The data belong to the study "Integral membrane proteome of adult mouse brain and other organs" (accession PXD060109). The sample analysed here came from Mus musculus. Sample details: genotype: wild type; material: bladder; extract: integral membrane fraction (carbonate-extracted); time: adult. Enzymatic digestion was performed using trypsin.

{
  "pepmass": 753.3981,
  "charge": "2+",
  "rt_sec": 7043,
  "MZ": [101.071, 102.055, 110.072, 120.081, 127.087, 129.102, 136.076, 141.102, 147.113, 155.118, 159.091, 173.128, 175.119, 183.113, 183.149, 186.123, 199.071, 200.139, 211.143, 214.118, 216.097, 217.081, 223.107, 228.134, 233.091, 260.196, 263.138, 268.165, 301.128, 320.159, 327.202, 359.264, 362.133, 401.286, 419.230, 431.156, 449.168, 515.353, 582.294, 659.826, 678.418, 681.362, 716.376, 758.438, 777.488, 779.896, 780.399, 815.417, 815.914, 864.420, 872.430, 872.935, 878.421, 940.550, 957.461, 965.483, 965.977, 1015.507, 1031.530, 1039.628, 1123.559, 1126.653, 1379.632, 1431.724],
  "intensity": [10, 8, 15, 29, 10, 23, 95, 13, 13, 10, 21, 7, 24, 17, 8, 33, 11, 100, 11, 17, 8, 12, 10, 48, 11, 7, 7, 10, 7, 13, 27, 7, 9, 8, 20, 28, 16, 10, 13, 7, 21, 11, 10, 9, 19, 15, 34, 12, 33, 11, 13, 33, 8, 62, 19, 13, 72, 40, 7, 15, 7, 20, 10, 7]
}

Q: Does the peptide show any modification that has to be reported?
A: Yes - formylation on K9.

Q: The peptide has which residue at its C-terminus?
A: Lysine [K].

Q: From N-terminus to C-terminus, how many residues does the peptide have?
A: 12 residues.

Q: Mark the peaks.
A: [(147.113, "y1"), (260.196, "y2"), (359.264, "y3"), (515.353, "y4"), (678.418, "y5"), (777.488, "y6"), (940.550, "y7"), (1039.628, "y8"), (1126.653, "y9"), (217.081, "b2"), (129.102, "y1-H2O"), (199.071, "b2-H2O"), (362.133, "b3-H2O"), (449.168, "b4-H2O"), (102.055, "a1"), (419.230, "internal VYK[+27.9949]"), (582.294, "internal YVYK[+27.9949]"), (136.076, "Imm-Y")]

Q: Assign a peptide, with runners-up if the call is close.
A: ESYSVYVYK[+27.9949]VLK [90%]

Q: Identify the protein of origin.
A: Histone H2B type 1-C/E/G (H2bc4, Q6ZWY9), residues 36 to 47; it is shared, with other genes numbering 11.